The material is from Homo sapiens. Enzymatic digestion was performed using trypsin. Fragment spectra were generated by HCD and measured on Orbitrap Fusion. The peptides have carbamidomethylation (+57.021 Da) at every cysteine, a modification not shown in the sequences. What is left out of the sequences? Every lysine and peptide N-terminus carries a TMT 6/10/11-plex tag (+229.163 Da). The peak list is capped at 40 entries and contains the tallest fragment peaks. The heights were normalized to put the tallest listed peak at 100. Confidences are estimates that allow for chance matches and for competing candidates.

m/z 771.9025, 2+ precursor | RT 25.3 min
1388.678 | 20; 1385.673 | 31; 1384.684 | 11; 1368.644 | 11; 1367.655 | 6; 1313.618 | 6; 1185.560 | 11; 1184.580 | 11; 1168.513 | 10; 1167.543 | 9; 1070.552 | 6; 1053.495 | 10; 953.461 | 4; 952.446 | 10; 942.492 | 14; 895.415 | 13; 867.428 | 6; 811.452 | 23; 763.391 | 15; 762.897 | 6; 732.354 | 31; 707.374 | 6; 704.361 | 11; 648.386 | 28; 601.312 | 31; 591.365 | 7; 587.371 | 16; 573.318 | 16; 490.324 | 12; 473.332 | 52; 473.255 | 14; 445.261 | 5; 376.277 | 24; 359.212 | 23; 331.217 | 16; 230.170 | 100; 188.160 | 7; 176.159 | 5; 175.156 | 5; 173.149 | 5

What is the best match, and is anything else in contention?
{"ENQMYGTNK": "firm"}

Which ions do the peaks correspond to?
230.170 (whole tag); 331.217 (a1); 359.212 (b1); 376.277 (y1); 445.261 (a2); 473.255 (b2); 490.324 (y2); 573.318 (a3); 591.365 (y3); 601.312 (b3); 648.386 (y4); 704.361 (a4); 732.354 (b4); 762.897 (prec-H2O 2+); 763.391 (prec-NH3 2+); 811.452 (y5); 867.428 (a5); 895.415 (b5); 942.492 (y6); 952.446 (b6); 1053.495 (b7); 1070.552 (y7); 1167.543 (b8); 1184.580 (y8)

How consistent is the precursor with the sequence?
The mass error is -0.6 ppm, as the calculated m/z is 771.9030.

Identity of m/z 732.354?
Peak m/z 732.354 -> b4: the first 4 residues (ENQM), charge 1+.

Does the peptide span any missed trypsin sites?
None.

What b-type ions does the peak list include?
b1, b2, b3, b4, b5, b6, b7 and b8.